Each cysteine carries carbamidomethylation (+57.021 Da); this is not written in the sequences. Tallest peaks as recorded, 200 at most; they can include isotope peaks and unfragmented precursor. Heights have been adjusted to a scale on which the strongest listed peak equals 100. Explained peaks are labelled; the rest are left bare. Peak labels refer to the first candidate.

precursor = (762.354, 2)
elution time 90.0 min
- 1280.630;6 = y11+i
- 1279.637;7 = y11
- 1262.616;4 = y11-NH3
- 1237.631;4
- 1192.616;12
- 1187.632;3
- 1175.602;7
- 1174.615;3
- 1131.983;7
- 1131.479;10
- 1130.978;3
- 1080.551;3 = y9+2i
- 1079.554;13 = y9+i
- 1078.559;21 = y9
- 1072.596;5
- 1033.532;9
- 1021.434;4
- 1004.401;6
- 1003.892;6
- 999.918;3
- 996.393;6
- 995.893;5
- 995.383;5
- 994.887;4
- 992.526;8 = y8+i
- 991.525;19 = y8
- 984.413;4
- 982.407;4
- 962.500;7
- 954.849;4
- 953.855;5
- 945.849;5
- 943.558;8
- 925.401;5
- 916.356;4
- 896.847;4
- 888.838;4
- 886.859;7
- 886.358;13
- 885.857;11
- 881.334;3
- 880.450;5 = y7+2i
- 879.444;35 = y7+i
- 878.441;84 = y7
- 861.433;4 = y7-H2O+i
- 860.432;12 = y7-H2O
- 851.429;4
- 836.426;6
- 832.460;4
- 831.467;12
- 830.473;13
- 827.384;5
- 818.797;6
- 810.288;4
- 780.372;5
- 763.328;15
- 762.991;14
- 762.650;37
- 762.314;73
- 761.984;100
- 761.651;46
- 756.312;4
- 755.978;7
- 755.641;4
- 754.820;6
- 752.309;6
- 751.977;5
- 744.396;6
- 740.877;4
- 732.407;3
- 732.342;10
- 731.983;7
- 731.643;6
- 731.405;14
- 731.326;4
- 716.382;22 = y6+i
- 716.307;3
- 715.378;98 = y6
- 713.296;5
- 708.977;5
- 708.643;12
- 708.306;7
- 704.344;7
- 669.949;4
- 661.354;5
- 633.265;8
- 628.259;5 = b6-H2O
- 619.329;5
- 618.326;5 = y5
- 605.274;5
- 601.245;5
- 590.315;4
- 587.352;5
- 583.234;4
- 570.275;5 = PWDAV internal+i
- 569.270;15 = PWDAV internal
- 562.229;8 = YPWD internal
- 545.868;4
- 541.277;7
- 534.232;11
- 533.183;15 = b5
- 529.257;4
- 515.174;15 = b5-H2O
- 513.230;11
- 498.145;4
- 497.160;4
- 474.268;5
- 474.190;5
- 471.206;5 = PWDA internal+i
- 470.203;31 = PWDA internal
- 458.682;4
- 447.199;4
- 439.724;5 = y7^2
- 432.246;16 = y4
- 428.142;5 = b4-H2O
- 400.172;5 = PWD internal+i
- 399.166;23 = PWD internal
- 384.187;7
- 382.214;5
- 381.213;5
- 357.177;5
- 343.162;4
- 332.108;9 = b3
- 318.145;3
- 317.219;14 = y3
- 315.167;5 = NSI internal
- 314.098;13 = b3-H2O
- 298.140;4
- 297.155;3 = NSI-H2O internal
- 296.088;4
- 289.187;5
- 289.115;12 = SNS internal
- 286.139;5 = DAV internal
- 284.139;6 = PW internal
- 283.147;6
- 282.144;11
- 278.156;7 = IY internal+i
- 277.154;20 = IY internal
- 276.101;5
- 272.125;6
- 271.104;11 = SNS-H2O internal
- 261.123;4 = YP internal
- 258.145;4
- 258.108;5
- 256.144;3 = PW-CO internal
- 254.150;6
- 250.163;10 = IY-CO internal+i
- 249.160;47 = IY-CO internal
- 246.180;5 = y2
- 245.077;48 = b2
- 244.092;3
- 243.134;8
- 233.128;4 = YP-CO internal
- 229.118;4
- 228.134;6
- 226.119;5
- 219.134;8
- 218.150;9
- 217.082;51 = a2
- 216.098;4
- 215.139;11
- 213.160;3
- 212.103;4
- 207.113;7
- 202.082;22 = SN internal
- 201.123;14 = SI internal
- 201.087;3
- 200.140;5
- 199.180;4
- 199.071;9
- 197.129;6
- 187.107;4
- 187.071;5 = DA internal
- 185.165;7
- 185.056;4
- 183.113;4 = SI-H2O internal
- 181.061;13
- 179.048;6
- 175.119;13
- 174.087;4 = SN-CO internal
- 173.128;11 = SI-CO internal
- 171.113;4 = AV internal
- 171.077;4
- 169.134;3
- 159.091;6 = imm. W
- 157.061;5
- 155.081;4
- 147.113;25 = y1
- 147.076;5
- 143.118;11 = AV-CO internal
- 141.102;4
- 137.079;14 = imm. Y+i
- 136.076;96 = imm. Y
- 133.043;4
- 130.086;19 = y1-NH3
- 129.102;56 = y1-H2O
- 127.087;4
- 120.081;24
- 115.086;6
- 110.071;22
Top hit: DESNSIYPWDAVK, 99%
Theoretical neutral mass: 1522.6940 Da
Explained intensity: 50%
Source protein: Integrin alpha-2 (ITGA2, P53710)

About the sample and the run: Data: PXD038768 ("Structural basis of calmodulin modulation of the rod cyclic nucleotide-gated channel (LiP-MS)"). Organism: Bos taurus. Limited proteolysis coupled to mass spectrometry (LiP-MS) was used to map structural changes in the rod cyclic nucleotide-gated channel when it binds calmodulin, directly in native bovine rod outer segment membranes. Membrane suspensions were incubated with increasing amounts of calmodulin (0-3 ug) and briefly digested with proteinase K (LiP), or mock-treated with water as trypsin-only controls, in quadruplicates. Sample details: material: rod outer segment membranes. Cleaved with trypsin. Instrument = Orbitrap Exploris 480; fragmentation = HCD.